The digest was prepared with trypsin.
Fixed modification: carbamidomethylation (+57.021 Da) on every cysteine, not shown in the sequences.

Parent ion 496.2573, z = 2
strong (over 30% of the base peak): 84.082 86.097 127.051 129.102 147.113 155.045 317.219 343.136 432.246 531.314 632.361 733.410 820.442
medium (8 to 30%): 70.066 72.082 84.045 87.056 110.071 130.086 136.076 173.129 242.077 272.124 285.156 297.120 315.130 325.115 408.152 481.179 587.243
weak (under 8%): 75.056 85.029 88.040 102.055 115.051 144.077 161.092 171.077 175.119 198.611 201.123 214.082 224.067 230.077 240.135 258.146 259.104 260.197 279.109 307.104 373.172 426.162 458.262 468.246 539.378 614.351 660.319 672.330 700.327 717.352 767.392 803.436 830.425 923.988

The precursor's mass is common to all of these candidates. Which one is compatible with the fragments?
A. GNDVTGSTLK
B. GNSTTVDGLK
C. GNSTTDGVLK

B, peptide GNSTTVDGLK. b and y ion matches: 3 for A, 9 for B and 7 for C.

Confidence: near certain
Fragment ions: y1 (147.113); y2 (260.197); y3 (317.219); y4 (432.246); y5 (531.314); y6 (632.361); y7 (733.410); y8 (820.442); b3 (259.104); y1-H2O (129.102); y1-NH3 (130.086); y6-H2O (614.351); b2-NH3 (155.045); b3-NH3 (242.077); a2 (144.077); internal TV-CO (173.129); internal TV (201.123); internal VDG (272.124); internal TVDG (373.172); imm(V) (72.082); imm(K-NH3) (84.082); imm(L/I) (86.097); imm(N) (87.056); imm(D) (88.040)